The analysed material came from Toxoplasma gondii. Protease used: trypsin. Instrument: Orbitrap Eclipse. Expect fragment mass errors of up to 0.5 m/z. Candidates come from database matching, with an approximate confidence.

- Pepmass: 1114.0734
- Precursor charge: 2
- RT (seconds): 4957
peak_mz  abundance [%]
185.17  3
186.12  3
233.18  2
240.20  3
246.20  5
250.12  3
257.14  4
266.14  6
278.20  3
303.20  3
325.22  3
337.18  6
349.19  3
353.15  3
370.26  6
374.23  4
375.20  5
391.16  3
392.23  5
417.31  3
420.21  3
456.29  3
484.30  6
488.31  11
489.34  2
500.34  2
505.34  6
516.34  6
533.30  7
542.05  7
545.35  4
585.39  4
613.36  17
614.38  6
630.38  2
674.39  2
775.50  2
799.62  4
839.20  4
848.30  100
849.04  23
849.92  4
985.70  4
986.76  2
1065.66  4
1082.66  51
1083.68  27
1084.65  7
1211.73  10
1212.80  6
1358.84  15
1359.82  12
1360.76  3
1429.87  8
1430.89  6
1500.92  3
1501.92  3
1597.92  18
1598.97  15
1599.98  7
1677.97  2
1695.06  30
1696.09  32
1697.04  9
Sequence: LAANYPPAAFEPPLTEAVEAR, firm
PTMs: none | Formula: C102H155N25O31 | Calculated monoisotopic mass: 2226.1321 Da | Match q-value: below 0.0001 | Species: Toxoplasma gondii | Precursor neutral mass: 2226.132 Da
Assignments:
| m/z | ion |
|---|---|
| 185.17 | b(2) |
| 246.20 | y(2) |
| 353.15 | b(4)-NH3 |
| 370.26 | b(4) |
| 375.20 | y(3) |
| 456.29 | y(4)-H2O |
| 505.34 | a(5) |
| 516.34 | b(5)-NH3 |
| 533.30 | b(5) |
| 542.05 | y(10)^2 |
| 545.35 | y(5) |
| 613.36 | b(6)-NH3 |
| 614.38 | b(6)-NH3 13C |
| 630.38 | b(6) |
| 674.39 | y(6) |
| 775.50 | y(7) |
| 799.62 | y(15)^2 |
| 848.30 | y(16)^2 |
| 985.70 | y(9) |
| 1065.66 | y(10)-NH3 |
| 1082.66 | y(10) |
| 1083.68 | y(10) 13C |
| 1211.73 | y(11) |
| 1212.80 | y(11) 13C |
| 1358.84 | y(12) |
| 1359.82 | y(12) 13C |
| 1429.87 | y(13) |
| 1430.89 | y(13) 13C |
| 1500.92 | y(14) |
| 1501.92 | y(14) 13C |
| 1597.92 | y(15) |
| 1598.97 | y(15) 13C |
| 1677.97 | y(16)-NH3 |
| 1695.06 | y(16) |
| 1696.09 | y(16) 13C |